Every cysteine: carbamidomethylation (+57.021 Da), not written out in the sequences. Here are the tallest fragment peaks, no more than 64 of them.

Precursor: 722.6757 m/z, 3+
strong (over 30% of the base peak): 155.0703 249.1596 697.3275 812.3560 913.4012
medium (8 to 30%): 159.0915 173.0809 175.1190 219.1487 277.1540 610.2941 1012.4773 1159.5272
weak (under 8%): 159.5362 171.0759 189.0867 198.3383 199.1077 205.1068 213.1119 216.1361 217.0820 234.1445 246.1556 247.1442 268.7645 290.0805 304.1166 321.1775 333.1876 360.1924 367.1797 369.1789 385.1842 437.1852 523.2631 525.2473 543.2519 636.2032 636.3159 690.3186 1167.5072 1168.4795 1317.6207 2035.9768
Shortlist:
1. IYTSPTWSAFVTDSSW[Trp->Kynurenin]SAR	probable, 90%
Modified residues: oxidation to kynurenine on W16
Formula: C98H140N24O32
Calculated monoisotopic mass: 2165.0065 Da
Error: -0.6 ppm
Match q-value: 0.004
From protein: Galectin-3-binding protein (LGALS3BP, Q08380)
Protein's organism: Homo sapiens
Residues whose order the peaks leave open: I1-Y2, T3-W7, S8-A9
Peak assignments: 175.1190 y1, 246.1556 y2, 333.1876 y3, 523.2631 y4, 610.2941 y5, 697.3275 y6, 812.3560 y7, 913.4012 y8, 1012.4773 y9, 1159.5272 y10, 1317.6207 y12, 277.1540 b2, 360.1924 b3-H2O, 249.1596 a2, 171.0759 int. TS-H2O, 189.0867 int. TS, 199.1077 int. PT, 217.0820 int. TD, 219.1487 int. FV-CO, 247.1442 int. FV, 304.1166 int. TDS, 367.1797 int. PTW-H2O, 385.1842 int. PTW, 159.0915 immonium W

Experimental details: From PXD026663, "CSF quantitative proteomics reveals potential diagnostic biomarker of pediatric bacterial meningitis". Species sampled: Homo sapiens. Conditions of this sample: material: cerebrospinal fluid. The digesting enzyme was trypsin. The mass spectrometer was Q Exactive. Processing: isotope clusters collapsed and converted to charge 1; other peaks left as measured.